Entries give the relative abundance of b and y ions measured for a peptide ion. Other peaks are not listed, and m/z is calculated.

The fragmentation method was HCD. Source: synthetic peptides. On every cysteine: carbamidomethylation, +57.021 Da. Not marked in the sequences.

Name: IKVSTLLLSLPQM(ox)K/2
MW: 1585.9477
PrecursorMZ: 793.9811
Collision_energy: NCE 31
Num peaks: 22
147.11 7 y1
242.19 38 b2
294.15 13 y2
341.25 27 b3
422.21 2 y3
428.29 4 b4
519.26 100 y4
529.33 8 b5
632.34 17 y5
642.42 16 b6
719.38 34 y6
737.44 14 y13(2+)
755.50 18 b7
832.46 32 y7
868.59 16 b8
945.54 27 y8
955.62 9 b9
1058.63 14 y9
1068.70 8 b10
1159.68 11 y10
1246.71 28 y11
1345.78 24 y12

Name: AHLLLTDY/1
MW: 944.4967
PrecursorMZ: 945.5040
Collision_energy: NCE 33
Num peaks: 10
182.08 1 y1
209.10 52 b2
297.11 1 y2
322.19 100 b3
398.16 2 y3
435.27 44 b4
548.36 15 b5
649.40 4 b6
737.41 1 y6
764.43 4 b7

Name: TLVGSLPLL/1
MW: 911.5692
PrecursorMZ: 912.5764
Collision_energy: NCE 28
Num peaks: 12
215.14 12 b2
245.19 4 y2
314.21 8 b3
342.24 100 y3
371.23 7 b4
455.32 18 y4
458.26 18 b5
571.34 23 b6
599.38 2 y6
668.40 4 b7
698.44 6 y7
781.48 3 b8

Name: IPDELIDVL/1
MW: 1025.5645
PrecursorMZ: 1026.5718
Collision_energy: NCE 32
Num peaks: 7
211.14 4 b2
326.17 6 b3
455.21 100 b4
568.30 65 b5
681.38 11 b6
796.41 47 b7
895.48 7 b8